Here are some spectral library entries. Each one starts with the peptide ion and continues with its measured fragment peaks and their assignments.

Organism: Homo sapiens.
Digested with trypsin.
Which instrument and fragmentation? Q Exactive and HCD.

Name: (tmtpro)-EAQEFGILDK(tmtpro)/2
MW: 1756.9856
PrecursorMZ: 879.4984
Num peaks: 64
101.071 23 Q immonium
102.055 11 E immonium
110.072 66
115.087 11
120.081 68 F immonium
124.087 10
136.076 50
155.081 12
159.092 28
169.097 10
169.133 10
171.076 9
175.119 41
185.092 11
186.087 22
197.128 10
199.107 13
200.103 10 int. AQ
209.103 9
212.103 12
213.087 9
226.119 9
230.113 9
230.170 53
232.177 18
233.180 29
305.214 66 tag ion
323.225 20
376.288 9
388.288 22
404.283 26
406.263 20 a1
420.242 10
434.257 68 b1
451.320 100 y1
457.147 9
468.278 16
505.296 31 b2
518.326 27
548.373 9
566.347 31 y2
569.326 22
603.416 9
605.359 11 a3
631.409 24
633.352 34 b3
648.351 10
679.431 36 y3
702.447 23
734.400 12 a4
762.394 50 b4
792.515 11 y4
849.532 21 y5
881.469 12 a5
909.464 24 b5
966.486 47 b6
996.603 16 y6
1051.574 14 a7
1079.571 22 b7
1307.681 21 b9
1597.866 10
1598.866 17
1602.886 11
1603.882 17
How sure: 99%

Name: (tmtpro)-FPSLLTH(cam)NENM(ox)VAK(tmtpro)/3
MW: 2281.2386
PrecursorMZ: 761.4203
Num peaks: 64
120.081 4 F immonium
136.076 3
167.081 3 int. PS-H2O
167.093 100
175.119 3
185.092 3 int. PS
224.114 2
230.171 14
232.177 3
233.181 5
268.141 4 int. TH(cam)-CO
274.104 3
276.216 2
280.166 4 int. PSL-H2O
296.136 8 int. TH(cam)
298.177 6 int. PSL
305.214 17 tag ion
309.131 8 int. H(cam)N
348.257 3
376.288 3
388.288 5
410.179 4 int. TH(cam)N
424.288 21 a1
438.174 3 int. H(cam)NE
451.283 3
451.320 27 y1
452.283 58 b1
522.358 27 y2
548.336 3
565.339 6
570.331 4 b7-H2O++
579.336 9 b7++
618.358 6 b3-H2O
621.426 12 y3
622.360 3
628.339 5
635.253 2
636.364 22 b3
649.421 2
686.880 3
700.879 10 b9++
704.464 7 y4-CH4SO
706.388 4 int. PSLLTH(cam)
721.458 7 a4
731.442 3 b4-H2O
735.391 4
740.087 3 precursor-CH4SO+++
743.902 4
749.388 3 b10-NH3++
749.452 21 b4
757.900 7 b10++
786.412 4
799.420 4
818.506 8 y5-CH4SO
820.435 3
862.537 17 b5
883.990 3
919.558 3
945.576 7 b6-H2O
947.549 6 y6-CH4SO
949.473 3
963.585 16 b6
1044.570 2
1061.594 8 y7-CH4SO
How sure: 90%

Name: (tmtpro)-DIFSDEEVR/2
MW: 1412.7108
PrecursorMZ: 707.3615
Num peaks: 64
101.071 24
102.055 34 E immonium
110.072 37
112.087 12 R-NH3 immonium
116.071 12
120.081 40 F immonium
136.076 29
142.098 9
158.092 26 y1-NH3
159.091 9
175.119 100 y1
185.165 9
197.128 10
212.103 8
218.113 16
230.170 25
232.140 26
232.177 10
233.180 13
240.098 12
241.082 13
257.161 13 y2-NH3
259.092 10
274.187 86 y2
305.214 39 tag ion
321.209 21
323.225 35
329.177 8
359.102 10
362.235 9
388.288 9
403.229 17 y3
404.189 9
406.262 29
420.241 39 b1
430.140 10
451.320 31
461.304 14
468.277 13
518.346 9
519.346 31
531.302 10
532.273 66 y4
533.320 21 b2
581.361 8
630.283 29
647.405 21
680.395 9 b3
696.389 9
776.447 11
856.464 16
881.394 8 y7
882.440 13
994.483 45 y8
1011.493 8 b6
1140.517 9
1236.541 11
1241.576 15
1252.556 26
1253.557 32
1255.584 10
1258.600 34
1259.573 45
1260.596 9
How sure: 99%

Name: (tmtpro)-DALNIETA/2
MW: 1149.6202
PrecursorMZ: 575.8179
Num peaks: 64
102.055 10 E immonium
109.065 2
110.072 4
120.081 8
121.101 5
123.081 5
136.062 3
136.076 3
139.112 3
140.071 3
155.118 2
158.092 2
159.091 2
163.112 2
167.082 2
169.086 4
173.092 7 y2-H2O
175.119 4
183.113 3
185.092 6
191.102 23 y2
200.139 5 int. LN-CO
201.087 2
203.103 2 int. ET-CO
211.108 2
213.087 10 int. ET-H2O
215.139 3 int. IE-CO
228.134 4 int. LN
230.066 5
230.170 4
231.097 3 int. ET
232.177 2
233.180 3
243.134 4 int. IE
256.129 2
267.159 7
275.138 2
284.124 7
302.134 2 y3-H2O
305.214 7 tag ion
321.209 2
322.240 2
323.225 2
340.395 4
344.109 5
390.304 2
418.298 2
419.237 2
420.241 27 b1
451.320 12
463.283 5 a2
490.274 3
491.278 59 b2
550.388 4
603.359 2
604.362 44 b3
673.383 3
690.410 13 a4
717.403 6
718.405 100 b4
734.452 3
803.496 3 a5
831.489 8 b5
960.532 2 b6
How sure: 98%